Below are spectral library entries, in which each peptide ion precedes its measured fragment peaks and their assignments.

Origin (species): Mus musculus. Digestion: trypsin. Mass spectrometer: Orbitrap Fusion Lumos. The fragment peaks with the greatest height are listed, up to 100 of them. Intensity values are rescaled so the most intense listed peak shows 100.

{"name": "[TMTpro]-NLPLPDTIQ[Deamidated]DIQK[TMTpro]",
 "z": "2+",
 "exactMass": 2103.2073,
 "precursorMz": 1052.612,
 "peaks": {"110.1494": 3, "115.6930": 3, "123.5627": 3, "124.1389": 4, "149.2081": 10, "149.2271": 5, "185.1279": 4, "198.5873": 4, "201.9296": 6, "213.0875": [5, "int(PD)"], "221.9350": 5, "222.7548": 5, "230.1701": 22, "265.8585": 5, "268.3010": 5, "278.1148": 5, "296.1246": [7, "int(PDT-18)"], "305.2153": [15, "cleaved tag"], "314.1347": [9, "int(PDT)"], "354.1862": 5, "391.2618": [9, "a1"], "419.2579": [100, "b1"], "419.2886": 7, "451.3209": [41, "y1"], "504.3472": [46, "a2"], "532.3421": [75, "b2"], "562.3523": [8, "y2-17"], "579.3784": [30, "y2"], "629.3953": [15, "b3"], "671.2871": [13, "int(PDTIQ[Deamidated]D)"], "692.4627": [27, "y3"], "714.4852": [24, "a4"], "725.4631": 6, "742.4790": [44, "b4"], "784.3688": 6, "807.4904": [14, "y4"], "868.3668": 6, "936.5355": [22, "y5"], "954.5637": [7, "b6"], "1150.6649": [19, "y7"], "1202.6184": 7, "1344.7246": [7, "y9-18"], "1362.7463": [39, "y9"], "1412.7505": [10, "b10"], "1555.8589": [8, "y11-17"], "1572.8818": [22, "y11"], "1945.0687": 7, "1948.0791": 16, "1949.1108": 10, "1950.0790": 8, "1965.4275": 6}}
Confidence: 0.99

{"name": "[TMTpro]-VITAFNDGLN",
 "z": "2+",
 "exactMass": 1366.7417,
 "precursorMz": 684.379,
 "peaks": {"110.0711": 2, "120.0805": [48, "imm(F)"], "143.1175": [4, "int(GL-28)"], "171.1122": [2, "int(GL)"], "173.0553": [2, "int(DG)"], "173.0917": [1, "int(TA)"], "175.1183": 2, "178.3034": 1, "191.1173": [3, "int(AF-28)"], "202.0818": [1, "int(ND-28)"], "213.0503": 3, "217.0967": 1, "219.1122": [3, "int(AF)"], "228.0616": 1, "229.1179": [4, "y2-17"], "230.0766": [17, "int(ND)"], "230.1697": 4, "233.1797": 1, "240.1338": 2, "242.0768": 1, "245.0914": 1, "246.1444": [7, "y2"], "252.0613": 1, "258.1444": 1, "262.1180": [11, "int(FN)"], "268.1288": 1, "269.0883": 1, "270.0715": 5, "286.1391": [4, "y3-17"], "287.0981": [13, "int(NDG)"], "303.1665": [1, "y3"], "305.2139": [8, "cleaved tag"], "319.1933": 3, "333.1554": [1, "int(AFN)"], "336.1667": 1, "345.2292": 2, "354.1768": 3, "359.0277": 1, "359.1341": 1, "360.1184": 6, "371.1346": 1, "372.1868": 1, "376.2874": [13, "a1"], "377.1452": [9, "int(FND)"], "383.1552": 1, "388.2874": 1, "389.1446": 2, "400.1823": [2, "y4-18"], "404.2824": [52, "b1"], "417.1398": 7, "418.2982": 2, "431.1557": 2, "434.1659": [3, "int(FNDG)"], "435.1491": 1, "448.1814": [2, "int(AFND)"], "451.3194": 4, "466.2279": 3, "484.2187": 3, "488.1771": 1, "489.3713": [3, "a2"], "501.2444": 1, "516.3629": 1, "517.3659": [48, "b2"], "549.2303": 1, "571.2141": 1, "574.3863": 4, "574.4276": 1, "590.4188": [2, "a3"], "595.8416": 1, "600.4030": [34, "b3-18"], "617.4233": 1, "618.4133": [55, "b3"], "643.4459": 5, "645.4243": 4, "661.4557": [8, "a4"], "671.4399": [43, "b4-18"], "682.3224": 1, "688.4523": 2, "689.4507": [100, "b4"], "706.4777": 1, "808.5229": [8, "a5"], "818.5078": [1, "b5-18"], "836.5179": [38, "b5"], "853.5461": 2, "922.5671": [1, "a6"], "950.5611": [10, "b6"], "958.5114": 1, "967.5880": 1, "1047.5780": [3, "b7-18"], "1048.5637": [2, "b7-17"], "1065.5878": [17, "b7"], "1068.4634": 2, "1104.5991": [3, "b8-18"], "1105.5829": [5, "b8-17"], "1122.6093": [22, "b8"], "1207.7069": 1}}
Confidence: 0.99

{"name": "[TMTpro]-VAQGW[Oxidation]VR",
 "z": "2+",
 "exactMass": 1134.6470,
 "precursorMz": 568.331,
 "peaks": {"110.0711": 14, "112.0755": 22, "149.0577": 5, "149.2114": 11, "149.2294": 6, "150.6902": 4, "158.0920": [8, "y1-17"], "158.9386": 5, "175.0862": 17, "175.1187": [55, "y1"], "190.0527": 6, "200.1028": 7, "220.0329": 5, "223.0824": 6, "230.1698": 27, "232.1775": 8, "242.1858": 38, "257.1614": [12, "y2-17"], "260.1024": 7, "270.1805": 10, "289.0738": 6, "305.2144": [22, "cleaved tag"], "323.2239": 10, "333.6869": 7, "361.2338": 7, "376.2878": [15, "a1"], "388.2872": 9, "403.0255": 6, "404.2830": [33, "b1"], "420.2406": 9, "430.8166": 14, "441.2245": 11, "449.3480": 11, "451.3198": 33, "458.2512": [15, "y3-18"], "475.3201": [18, "b2"], "490.8173": 20, "530.0710": 6, "536.8346": 15, "538.3516": 16, "559.3227": [18, "parent-18^2"], "564.4024": 9, "565.8279": 8, "603.3782": [20, "b3"], "612.6526": 6, "660.3995": [42, "b4"], "661.3388": [9, "y5"], "679.4181": 10, "721.1011": 6, "729.4235": 7, "732.3791": [24, "y6"], "736.4547": 12, "772.4119": 7, "803.4836": 8, "862.4765": [16, "b5"], "865.4926": 10, "888.4730": 8, "904.4781": 8, "906.4907": 18, "932.5148": 6, "957.4935": 13, "961.5122": 20, "974.5187": 100, "1003.5191": 8, "1007.5234": 17, "1010.5336": 9, "1055.3899": 6}}
Confidence: 0.90

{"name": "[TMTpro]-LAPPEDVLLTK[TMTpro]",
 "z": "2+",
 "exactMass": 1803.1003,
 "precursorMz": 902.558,
 "peaks": {"110.0709": 3, "112.1966": 2, "120.0803": 4, "136.0750": 3, "137.4971": 2, "142.6070": 2, "149.2014": 3, "149.2205": 5, "149.2296": 4, "159.2798": 2, "175.1180": 9, "178.6872": 3, "230.1691": 14, "232.1757": 8, "263.1682": 3, "288.2015": 7, "297.2278": 3, "304.2293": 4, "305.2130": [18, "cleaved tag"], "324.1532": [3, "int(PPE)"], "342.1277": [4, "int(PED)"], "364.3461": 3, "388.2852": 6, "390.3016": [25, "a1"], "416.2104": 3, "418.2968": [74, "b1"], "439.1801": [16, "int(PPED)"], "444.2175": 3, "451.3178": [31, "y1"], "461.3384": [10, "a2"], "488.3333": 3, "489.3336": [100, "b2"], "510.2554": 3, "538.2488": [7, "int(PPEDV)"], "548.3731": 4, "552.3650": [28, "y2"], "568.2501": 3, "586.3879": [4, "b3"], "623.3387": 6, "651.3331": [11, "int(PPEDVL)"], "665.4489": [24, "y3"], "681.2747": 3, "736.4157": 5, "764.4130": 7, "778.5311": [16, "y4"], "802.4026": 4, "812.4826": [4, "b5"], "829.6978": 3, "831.8051": 3, "865.4671": 4, "877.6016": [15, "y5"], "893.9868": 4, "927.5037": [17, "b6"], "931.3926": 8, "993.6207": 3, "1026.5764": [8, "b7"], "1137.6199": 4, "1139.6582": [14, "b8"], "1154.6438": 4, "1155.6383": 9, "1160.6587": 4, "1218.7208": [18, "y8"], "1252.7375": [7, "b9"], "1297.7562": [6, "y9-18"], "1315.7727": [78, "y9"], "1386.8082": [16, "y10"], "1518.0251": 3, "1642.9553": 8, "1643.9594": 22}}
Confidence: 0.99

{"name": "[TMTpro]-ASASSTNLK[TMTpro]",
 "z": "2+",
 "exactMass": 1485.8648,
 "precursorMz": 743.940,
 "peaks": {"171.5064": 6, "173.1487": 7, "174.0577": 7, "175.1185": 37, "175.1558": 9, "178.3046": 17, "229.1283": 11, "230.1698": 75, "232.1765": 13, "233.1797": 27, "239.0548": 7, "244.1663": 7, "246.1555": 100, "255.1448": 16, "262.1505": 25, "286.1051": 7, "305.2138": [79, "cleaved tag"], "310.2838": 7, "321.2086": 13, "323.2236": 22, "340.5057": 7, "348.2561": [39, "a1"], "360.2567": 7, "374.1378": 16, "376.2512": [81, "b1"], "388.2860": 13, "409.1382": 7, "428.8538": 7, "442.2759": 11, "447.2865": 16, "451.3194": [100, "y1"], "463.2823": [29, "b2"], "506.3257": [14, "a3"], "516.3087": [13, "b3-18"], "522.3188": 8, "534.3205": [35, "b3"], "564.4029": [37, "y2"], "567.6497": 7, "589.3022": 8, "603.3455": [8, "b4-18"], "620.4647": 8, "621.3528": [38, "b4"], "657.2943": 16, "678.4459": [30, "y3"], "708.3859": [17, "b5"], "712.4185": 11, "726.4244": 10, "732.3639": 8, "735.4297": [8, "parent-17^2"], "779.4908": [20, "y4"], "781.4315": [12, "a6"], "785.3745": 15, "809.4333": [27, "b6"], "866.5292": [17, "y5"], "905.4570": [12, "b7-18"], "923.4753": [69, "b7"], "933.5316": 10, "953.5614": [23, "y6"], "956.4682": 11, "1005.5378": 9, "1008.5557": 11, "1024.5964": [9, "y7"], "1036.5586": [49, "b8"], "1054.5712": 10, "1100.0620": 9, "1111.6261": [31, "y8"], "1182.6669": 11, "1257.7100": 17, "1263.6843": 8, "1308.7234": 9, "1312.7375": 14, "1325.7318": 40, "1326.7361": 82, "1361.5985": 8}}
Confidence: 0.99